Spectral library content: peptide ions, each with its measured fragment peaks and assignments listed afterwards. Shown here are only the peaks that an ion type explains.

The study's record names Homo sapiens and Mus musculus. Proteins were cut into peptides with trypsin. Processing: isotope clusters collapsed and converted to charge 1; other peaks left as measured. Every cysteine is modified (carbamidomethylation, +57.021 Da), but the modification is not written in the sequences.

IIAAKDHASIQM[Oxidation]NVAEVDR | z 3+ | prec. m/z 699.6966
175.118,10 = y1
199.179,43 = a2
227.174,20 = b2
290.146,2 = y2
298.211,7 = b3
389.211,5 = y3
518.255,6 = y4
589.290,40 = y5
688.356,8 = y6
802.400,14 = y7
820.466,3 = b8
885.442,5 = y8-CH4SO
889.486,5 = b9-H2O
907.492,13 = b9
949.433,13 = y8
992.583,3 = a10
1013.501,3 = y9-CH4SO
1020.579,6 = b10
1059.483,6 = y9-H2O
1077.494,10 = y9
1148.637,8 = b11
1190.581,3 = y10
1277.603,4 = y11
1295.663,5 = b12
1409.710,9 = b13
1480.788,4 = a14
1485.700,5 = y13
1508.780,7 = b14
1728.819,7 = y15
1735.861,4 = y16-CH4SO
1782.847,3 = y16-NH3
1799.861,16 = y16
1806.897,26 = y17-CH4SO
1853.871,19 = y17-NH3
1870.896,100 = y17
1919.978,3 = y18-CH4SO
1983.978,20 = y18
2097.067,59 = prec
Match confidence: 99%